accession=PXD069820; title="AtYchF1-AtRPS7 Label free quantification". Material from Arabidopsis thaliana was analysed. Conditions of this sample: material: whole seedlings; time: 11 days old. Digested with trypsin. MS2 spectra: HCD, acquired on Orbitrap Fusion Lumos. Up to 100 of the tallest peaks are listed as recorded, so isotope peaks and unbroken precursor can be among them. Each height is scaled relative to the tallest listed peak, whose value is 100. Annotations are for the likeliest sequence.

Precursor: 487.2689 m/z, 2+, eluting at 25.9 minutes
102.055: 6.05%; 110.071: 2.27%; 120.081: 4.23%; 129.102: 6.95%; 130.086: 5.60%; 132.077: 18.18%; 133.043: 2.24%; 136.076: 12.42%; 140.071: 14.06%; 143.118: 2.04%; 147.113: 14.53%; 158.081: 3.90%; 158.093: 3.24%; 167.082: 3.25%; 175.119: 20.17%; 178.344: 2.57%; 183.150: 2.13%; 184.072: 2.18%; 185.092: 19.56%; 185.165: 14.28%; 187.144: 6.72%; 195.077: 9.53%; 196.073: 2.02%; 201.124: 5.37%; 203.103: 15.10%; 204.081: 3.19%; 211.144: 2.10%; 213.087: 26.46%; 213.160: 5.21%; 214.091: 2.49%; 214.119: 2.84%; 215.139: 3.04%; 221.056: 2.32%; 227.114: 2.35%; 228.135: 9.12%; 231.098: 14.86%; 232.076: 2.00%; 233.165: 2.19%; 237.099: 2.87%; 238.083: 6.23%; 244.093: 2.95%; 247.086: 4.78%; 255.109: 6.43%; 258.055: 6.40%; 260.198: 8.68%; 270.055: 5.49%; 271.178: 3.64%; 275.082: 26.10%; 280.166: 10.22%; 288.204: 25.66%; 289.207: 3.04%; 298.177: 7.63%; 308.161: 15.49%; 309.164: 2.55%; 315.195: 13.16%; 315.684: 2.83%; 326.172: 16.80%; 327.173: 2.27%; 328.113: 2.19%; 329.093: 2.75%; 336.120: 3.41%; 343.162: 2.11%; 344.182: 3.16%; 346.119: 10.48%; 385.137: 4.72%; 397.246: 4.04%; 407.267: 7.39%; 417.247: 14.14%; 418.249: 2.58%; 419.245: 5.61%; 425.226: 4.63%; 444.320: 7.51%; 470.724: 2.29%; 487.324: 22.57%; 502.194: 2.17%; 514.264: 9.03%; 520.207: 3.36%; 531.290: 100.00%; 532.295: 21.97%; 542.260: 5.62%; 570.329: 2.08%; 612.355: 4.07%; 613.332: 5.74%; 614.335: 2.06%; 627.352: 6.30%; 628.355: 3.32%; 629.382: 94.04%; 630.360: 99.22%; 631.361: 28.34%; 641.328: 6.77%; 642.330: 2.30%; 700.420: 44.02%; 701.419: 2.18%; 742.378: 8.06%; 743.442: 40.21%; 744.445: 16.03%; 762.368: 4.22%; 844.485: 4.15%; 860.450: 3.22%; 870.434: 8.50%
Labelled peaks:
a1 102.055
y1-NH3 158.093
y1 175.119
internal IV-CO 185.165
internal TI-CO 187.144
a2 203.103
b2-H2O 213.087
internal IV 213.160
b2-H2O M+1 214.091
internal VN 214.119
internal TI 215.139
b2 231.098
internal NE 244.093
y2-NH3 271.178
y2 288.204
y2 M+1 289.207
y5++ 315.684
b3-H2O 326.172
b3-H2O M+1 327.173
internal VNE 343.162
b3 344.182
y3 417.247
y3 M+1 418.249
y4-NH3 514.264
y4 531.290
y4 M+1 532.295
y5-NH3 613.332
y5-NH3 M+1 614.335
y5 630.360
y5 M+1 631.361
y6 743.442
y6 M+1 744.445
y7 844.485
Interpretation: ETIVNELR
Assignment confidence: very strong, 99%
Explained intensity: 49%
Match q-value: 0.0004
Residues whose order the peaks leave open: none
Another precursor seems to contribute: ETDGYFIK, 2+, precursor 486.74. Ions: y1 147.113, y2 260.198, y3 407.267, y4 570.329, y5 627.352, y6 742.378